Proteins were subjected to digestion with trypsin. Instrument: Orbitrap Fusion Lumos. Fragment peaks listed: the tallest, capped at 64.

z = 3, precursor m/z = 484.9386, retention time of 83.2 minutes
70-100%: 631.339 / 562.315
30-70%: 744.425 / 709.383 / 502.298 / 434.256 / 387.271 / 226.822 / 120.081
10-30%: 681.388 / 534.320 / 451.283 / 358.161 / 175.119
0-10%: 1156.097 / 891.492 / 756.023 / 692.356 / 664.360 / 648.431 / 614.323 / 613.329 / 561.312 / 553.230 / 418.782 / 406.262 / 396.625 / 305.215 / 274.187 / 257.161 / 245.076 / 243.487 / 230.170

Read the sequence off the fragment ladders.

In neutral form, the 3+ precursor at m/z 484.9386 has a mass of 1451.794 Da.

y series, reading in from the C-terminus, initial value water plus a proton (19.018):
y1 175.119: +156.101 = R
y2 274.187: +99.068 = V
y3 387.271: +113.084 = L/I
y4 502.298: +115.027 = D
y5 631.339: +129.041 = E
y6 744.425: +113.086 = L/I
y7 891.492: +147.067 = F
Interval from the last y ion to the full peptide (MH+): 561.31 = tentatively A + W, or E + Q, after taking off the terminal +304.21, order unknown

b series, read from the N-terminus, starting from a proton (1.007):
b1 434.256: +433.249 = E with the terminal +304.21
b2 562.315: +128.059 = Q
b3 709.383: +147.068 = F

Peptide match (+304.21)-EQFLEDLVR; calc. mass 1451.794 Da. The masses do not tell L from I, so that choice is not read from the ladders.

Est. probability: 99%
Fragment matches: 120.081 [immonium F], 175.119 [y1+], 245.076 [ED internal], 257.161 [y2-NH3+], 274.187 [y2+], 305.215 [cleaved tag], 358.161 [LED internal], 387.271 [y3+], 406.262 [a1+], 434.256 [b1+], 502.298 [y4+], 534.320 [a2+], 562.315 [b2+], 613.329 [y5-H2O+], 631.339 [y5+], 681.388 [a3+], 692.356 [b3-NH3+], 709.383 [b3+], 744.425 [y6+], 891.492 [y7+]